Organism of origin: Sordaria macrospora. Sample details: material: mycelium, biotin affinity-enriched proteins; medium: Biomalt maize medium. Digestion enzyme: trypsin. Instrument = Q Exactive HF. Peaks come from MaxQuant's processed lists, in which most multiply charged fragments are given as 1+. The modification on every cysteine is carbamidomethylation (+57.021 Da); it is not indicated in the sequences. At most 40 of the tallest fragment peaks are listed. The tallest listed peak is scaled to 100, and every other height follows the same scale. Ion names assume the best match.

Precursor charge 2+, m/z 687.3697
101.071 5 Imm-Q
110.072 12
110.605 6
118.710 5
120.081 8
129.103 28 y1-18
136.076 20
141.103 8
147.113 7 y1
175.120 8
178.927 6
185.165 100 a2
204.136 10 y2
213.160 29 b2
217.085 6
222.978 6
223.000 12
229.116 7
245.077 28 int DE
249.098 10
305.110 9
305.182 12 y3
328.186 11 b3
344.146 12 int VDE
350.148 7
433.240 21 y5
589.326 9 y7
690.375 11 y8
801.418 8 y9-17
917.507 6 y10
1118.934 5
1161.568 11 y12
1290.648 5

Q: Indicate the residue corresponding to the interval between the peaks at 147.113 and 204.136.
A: Gap 57.023: glycine (G), residue mass 57.021.

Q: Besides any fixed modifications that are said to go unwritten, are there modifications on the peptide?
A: No.

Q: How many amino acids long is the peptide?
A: The peptide is 14 residues long.

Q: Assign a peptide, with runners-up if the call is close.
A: IVDEVQTGVGATGK
Assignment confidence: high